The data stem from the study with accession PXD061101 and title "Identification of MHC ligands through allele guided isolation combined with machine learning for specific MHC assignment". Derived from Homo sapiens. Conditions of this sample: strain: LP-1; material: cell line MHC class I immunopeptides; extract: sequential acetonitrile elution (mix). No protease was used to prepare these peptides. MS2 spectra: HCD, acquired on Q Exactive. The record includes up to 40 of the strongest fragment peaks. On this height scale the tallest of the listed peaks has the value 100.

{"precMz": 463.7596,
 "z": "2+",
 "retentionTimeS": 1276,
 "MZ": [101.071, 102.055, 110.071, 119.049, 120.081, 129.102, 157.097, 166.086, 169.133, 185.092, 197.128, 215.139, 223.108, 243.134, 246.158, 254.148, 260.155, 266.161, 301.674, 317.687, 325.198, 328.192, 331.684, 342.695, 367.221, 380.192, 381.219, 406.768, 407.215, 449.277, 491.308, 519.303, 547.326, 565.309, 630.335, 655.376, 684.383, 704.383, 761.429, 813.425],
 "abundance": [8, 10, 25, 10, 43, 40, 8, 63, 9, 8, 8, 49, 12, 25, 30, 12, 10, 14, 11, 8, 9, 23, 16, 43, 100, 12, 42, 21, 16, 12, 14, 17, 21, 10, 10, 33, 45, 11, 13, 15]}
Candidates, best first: {"LEHKGPVF": "99%"}
Modifications: none
Monoisotopic mass: 925.5022 Da
Backbone bonds with an ion: 6 of 7
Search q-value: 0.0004
Protein's organism: Homo sapiens
Precursor neutral mass: 925.505 Da
Order taken from the database: K4-G5
Annotated peaks: y1 at 166.086, a2 at 215.139, y6 at 684.383, imm F at 120.081, y6^2 at 342.695, b7^2 at 381.219, imm H at 110.071, b2 at 243.134, y5 at 547.326, y7^2 at 407.215, b6^2 at 331.684, y7 at 813.425, internal-HK at 266.161, b7 at 761.429, b3 at 380.192, internal-GPV at 254.148, imm E at 102.055, b5 at 565.309, internal-PV-CO at 169.133, internal-PV at 197.128